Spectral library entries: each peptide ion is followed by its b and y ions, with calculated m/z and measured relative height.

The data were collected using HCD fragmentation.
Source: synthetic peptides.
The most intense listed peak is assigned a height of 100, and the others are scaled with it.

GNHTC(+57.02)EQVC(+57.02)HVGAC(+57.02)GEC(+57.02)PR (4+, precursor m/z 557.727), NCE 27
136.589 3 y2++
175.119 9 y1
216.605 10 y3++
272.172 42 y2
281.126 3 y4++
285.608 5 b5++
309.131 7 b3
309.637 7 y5++
350.129 12 b6++
389.652 23 y6++
410.178 6 b4
414.159 23 b7++
432.202 87 y3
441.517 4 b11+++
460.524 5 b12+++
463.693 6 b8++
484.203 11 b13+++
561.245 30 y4
570.209 10 b5
571.745 14 y10++
612.238 11 b10++
618.266 100 y5
651.760 55 y11++
661.772 11 b11++
690.283 33 b12++
699.252 15 b6
701.295 48 y12++
725.801 76 b13++
765.324 8 y13++
778.297 14 y6
805.816 15 b14++
827.310 19 b7
834.327 17 b15++
898.849 10 b16++
906.356 16 y8
1005.424 5 y9

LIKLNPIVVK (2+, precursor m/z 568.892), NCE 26
147.113 9 y1
227.175 14 b2
246.181 11 y2
340.229 1 b6++
345.250 4 y3
355.270 4 b3
396.771 2 b7++
446.305 4 b8++
455.808 100 y8++
458.334 1 y4
468.354 10 b4
495.839 1 b9++
512.350 20 y9++
555.386 13 y5
582.397 6 b5
669.429 24 y6
679.450 1 b6
782.513 42 y7
792.534 4 b7
891.603 10 b8
910.608 47 y8
990.671 5 b9
1023.693 1 y9

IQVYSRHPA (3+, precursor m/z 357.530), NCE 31
187.108 100 y2
242.150 5 b2
324.167 8 y3
365.685 6 y6++
415.219 5 y7++
480.268 6 y4
567.300 33 y5
591.314 2 b5
730.363 68 y6
829.432 12 y7

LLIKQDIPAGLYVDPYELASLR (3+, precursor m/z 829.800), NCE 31
175.119 7 y1
227.175 10 b2
288.203 2 y2
340.259 3 b3
375.235 6 y3
446.272 8 y4
461.292 2 b8++
468.354 1 b4
474.761 15 y8++
496.811 2 b9++
525.321 12 b10++
532.275 2 y9++
559.356 13 y5
581.863 4 b11++
596.413 2 b5
688.399 13 y6
711.440 9 b6
824.524 32 b7
832.438 1 y15++
851.462 11 y7
948.515 100 y8
992.614 3 b9
1049.635 26 b10
1063.542 47 y9
1100.599 1 b20++
1162.610 27 y10
1325.674 13 y11
1424.851 1 b13
1438.758 1 y12
1495.779 2 y13
1539.878 2 b14

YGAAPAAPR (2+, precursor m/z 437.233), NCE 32
175.119 3 y1
221.092 53 b2
256.153 29 y5++
272.172 5 y2
291.672 2 y6++
292.129 50 b3
327.190 1 y7++
343.209 5 y3
363.166 2 b4
414.246 10 y4
460.219 1 b5
511.299 100 y5
582.336 18 y6
653.373 15 y7
710.394 30 y8